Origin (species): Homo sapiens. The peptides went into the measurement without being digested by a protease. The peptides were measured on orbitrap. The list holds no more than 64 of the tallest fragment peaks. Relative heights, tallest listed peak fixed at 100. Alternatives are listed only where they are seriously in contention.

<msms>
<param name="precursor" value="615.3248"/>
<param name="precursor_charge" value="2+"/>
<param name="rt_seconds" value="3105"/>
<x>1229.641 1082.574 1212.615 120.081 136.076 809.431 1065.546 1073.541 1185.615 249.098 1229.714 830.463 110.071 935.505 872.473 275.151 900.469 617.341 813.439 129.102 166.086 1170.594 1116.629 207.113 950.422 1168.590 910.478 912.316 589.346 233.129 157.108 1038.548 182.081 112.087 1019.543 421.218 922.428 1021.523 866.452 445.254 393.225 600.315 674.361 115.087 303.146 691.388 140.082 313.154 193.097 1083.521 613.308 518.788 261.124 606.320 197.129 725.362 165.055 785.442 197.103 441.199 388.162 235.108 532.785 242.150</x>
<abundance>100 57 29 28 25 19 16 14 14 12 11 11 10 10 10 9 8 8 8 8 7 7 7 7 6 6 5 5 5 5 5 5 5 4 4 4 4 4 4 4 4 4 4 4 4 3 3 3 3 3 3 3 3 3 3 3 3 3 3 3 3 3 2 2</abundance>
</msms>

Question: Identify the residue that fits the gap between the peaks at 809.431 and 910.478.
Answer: The residue mass of threonine (T) is 101.048, which matches the gap of 101.047.

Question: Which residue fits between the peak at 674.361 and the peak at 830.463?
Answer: The difference is 156.102, which corresponds to arginine (R), residue mass 156.101.

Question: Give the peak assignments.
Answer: 112.087 = R-NH3 immonium, 120.081 = F immonium, 136.076 = Y immonium, 166.086 = y1, 303.146 = b2-NH3, 313.154 = y2, 393.225 = a3, 421.218 = b3, 532.785 = b9 2+, 589.346 = a5, 600.315 = b5-NH3, 606.320 = prec-H2O 2+, 613.308 = y5, 617.341 = b5, 674.361 = b6, 809.431 = y7, 813.439 = b7-NH3, 830.463 = b7, 900.469 = b8-NH3, 910.478 = y8, 1073.541 = y9, 1229.641 = prec

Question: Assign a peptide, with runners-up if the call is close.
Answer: RYTPVGRSFF
How sure: confident
Close rivals: none

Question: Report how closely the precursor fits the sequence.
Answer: The calculated value is m/z 615.3249, and the resulting error is -0.2 ppm.